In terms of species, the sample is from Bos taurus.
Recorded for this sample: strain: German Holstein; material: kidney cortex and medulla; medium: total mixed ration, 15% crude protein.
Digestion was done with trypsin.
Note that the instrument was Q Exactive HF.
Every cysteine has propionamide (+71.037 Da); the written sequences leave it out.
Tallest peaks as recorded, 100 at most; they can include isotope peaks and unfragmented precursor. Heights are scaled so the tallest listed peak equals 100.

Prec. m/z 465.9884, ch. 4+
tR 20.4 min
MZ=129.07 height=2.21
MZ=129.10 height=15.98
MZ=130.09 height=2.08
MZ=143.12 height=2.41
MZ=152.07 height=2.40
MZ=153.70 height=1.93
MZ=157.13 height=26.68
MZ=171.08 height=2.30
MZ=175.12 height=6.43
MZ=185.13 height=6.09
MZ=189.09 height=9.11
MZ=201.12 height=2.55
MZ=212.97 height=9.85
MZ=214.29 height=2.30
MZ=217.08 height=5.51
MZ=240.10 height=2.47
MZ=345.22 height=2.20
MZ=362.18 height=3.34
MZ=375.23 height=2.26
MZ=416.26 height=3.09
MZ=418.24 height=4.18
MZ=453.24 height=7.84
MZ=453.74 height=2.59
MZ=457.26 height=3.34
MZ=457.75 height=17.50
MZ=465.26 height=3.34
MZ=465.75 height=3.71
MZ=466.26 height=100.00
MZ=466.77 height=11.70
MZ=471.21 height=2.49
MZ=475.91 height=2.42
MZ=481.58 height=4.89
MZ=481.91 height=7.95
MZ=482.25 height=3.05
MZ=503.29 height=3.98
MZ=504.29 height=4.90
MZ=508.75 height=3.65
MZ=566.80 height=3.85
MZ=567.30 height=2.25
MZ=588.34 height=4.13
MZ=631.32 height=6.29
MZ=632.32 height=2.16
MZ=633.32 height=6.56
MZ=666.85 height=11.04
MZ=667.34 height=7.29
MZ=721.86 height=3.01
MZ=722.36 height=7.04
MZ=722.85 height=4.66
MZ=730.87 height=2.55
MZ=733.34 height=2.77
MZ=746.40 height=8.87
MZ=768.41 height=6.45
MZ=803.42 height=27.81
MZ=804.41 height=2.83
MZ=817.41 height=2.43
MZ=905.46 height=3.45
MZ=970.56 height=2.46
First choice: ALSEQAEVQHGAHSAVAR
Estimated confidence: high, 99%
Modified residues: none
Formula: C77H125N27O27
Mass error: +0.4 ppm
Share of listed intensity explained: 26%
Backbone bonds with an ion: 11 of 17
Organism: Bos taurus
Residues whose order the peaks leave open: A1-L2, S3-E4, V8-Q9, G11-H13, V16-A17
Annotation: a2 157.13, y1 175.12, b2 185.13, y3 345.22, y4 416.26, y9 2+ 453.24, y9 2+ 13C 453.74, y5 503.29, y10-NH3 2+ 508.75, y11 2+ 566.80, y11 2+ 13C 567.30, y12 2+ 631.32, y13 2+ 666.85, y14-H2O 2+ 721.86, y14-NH3 2+ 722.36, y14 2+ 730.87, y8 768.41, y9 905.46